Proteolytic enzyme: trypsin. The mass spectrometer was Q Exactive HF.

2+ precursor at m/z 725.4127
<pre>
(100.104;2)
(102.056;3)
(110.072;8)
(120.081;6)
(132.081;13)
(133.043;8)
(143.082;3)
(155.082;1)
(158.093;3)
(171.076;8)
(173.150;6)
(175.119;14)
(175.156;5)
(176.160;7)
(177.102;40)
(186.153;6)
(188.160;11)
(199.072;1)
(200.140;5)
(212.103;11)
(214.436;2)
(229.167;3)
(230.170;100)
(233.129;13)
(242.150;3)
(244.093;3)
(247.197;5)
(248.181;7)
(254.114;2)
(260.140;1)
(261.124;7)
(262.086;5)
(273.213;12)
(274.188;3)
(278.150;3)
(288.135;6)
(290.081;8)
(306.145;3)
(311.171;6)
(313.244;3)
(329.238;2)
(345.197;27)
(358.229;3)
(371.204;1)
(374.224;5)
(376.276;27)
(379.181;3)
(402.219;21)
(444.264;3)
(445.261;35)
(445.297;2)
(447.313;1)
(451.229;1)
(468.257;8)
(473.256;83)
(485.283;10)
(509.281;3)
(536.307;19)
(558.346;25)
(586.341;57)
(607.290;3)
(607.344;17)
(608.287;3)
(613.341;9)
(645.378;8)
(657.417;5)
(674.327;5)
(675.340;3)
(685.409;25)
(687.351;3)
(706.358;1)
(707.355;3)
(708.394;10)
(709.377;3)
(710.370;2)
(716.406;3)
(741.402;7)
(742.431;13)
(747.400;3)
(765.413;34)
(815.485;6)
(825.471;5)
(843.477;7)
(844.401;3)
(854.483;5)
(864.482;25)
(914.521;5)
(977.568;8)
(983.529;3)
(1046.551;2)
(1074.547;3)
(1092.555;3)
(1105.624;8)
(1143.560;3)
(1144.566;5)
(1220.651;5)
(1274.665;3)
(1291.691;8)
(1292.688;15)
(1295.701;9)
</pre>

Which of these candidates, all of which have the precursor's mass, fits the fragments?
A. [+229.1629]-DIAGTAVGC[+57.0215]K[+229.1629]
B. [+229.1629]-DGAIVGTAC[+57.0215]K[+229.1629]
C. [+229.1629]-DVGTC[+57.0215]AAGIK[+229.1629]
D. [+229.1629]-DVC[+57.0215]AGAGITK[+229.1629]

Candidate B, [+229.1629]-DGAIVGTAC[+57.0215]K[+229.1629]. Matching b and y ions: 8 for A, 17 for B, 5 for C and 6 for D.

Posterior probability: 99%
Assignments: 230.170 [cleaved tag]; 473.256 [b3]; 586.341 [b4]; 445.261 [a3]; 765.413 [y5]; 345.197 [b1]; 376.276 [y1]; 685.409 [b5]; 864.482 [y6]; 558.346 [a4]; 402.219 [b2]; 536.307 [y2]; 607.344 [y3]; 742.431 [b6]; 708.394 [y4]; 1105.624 [y9]; 977.568 [y7]; 133.043 [imm(C(cam))]; 843.477 [b7]; 815.485 [a7]; 657.417 [a5]; 825.471 [b7-H2O]; 374.224 [a2]; 914.521 [b8]; 242.150 [internal GAI]; 716.406 [prec-H2O^2+]; 1074.547 [b9]; 747.400 [y5-H2O]; 1046.551 [a9]